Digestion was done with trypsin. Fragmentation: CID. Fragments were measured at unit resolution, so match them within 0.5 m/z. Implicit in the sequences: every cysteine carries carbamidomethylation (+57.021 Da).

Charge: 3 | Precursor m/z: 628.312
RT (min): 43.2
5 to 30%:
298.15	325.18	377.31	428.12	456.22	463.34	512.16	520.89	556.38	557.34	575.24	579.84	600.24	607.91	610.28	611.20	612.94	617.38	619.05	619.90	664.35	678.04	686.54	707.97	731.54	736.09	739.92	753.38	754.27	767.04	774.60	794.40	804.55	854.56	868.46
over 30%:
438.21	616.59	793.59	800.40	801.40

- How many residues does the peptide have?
  Residues: 16.

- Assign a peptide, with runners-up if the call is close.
  CHDVFLADATHNLITR
Probability correct: 99%

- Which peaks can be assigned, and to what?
  298.15 [b2], 377.31 [y6 2+], 463.34 [y8 2+], 512.16 [b4], 520.89 [y9 2+], 556.38 [y10 2+], 575.24 [y15 3+], 612.94 [y11 2+], 616.59 [y5], 686.54 [y12 2+], 736.09 [y13 2+], 753.38 [y6], 793.59 [y14 2+], 804.55 [b14 2+], 854.56 [y7]

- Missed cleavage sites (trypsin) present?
  Count: 0.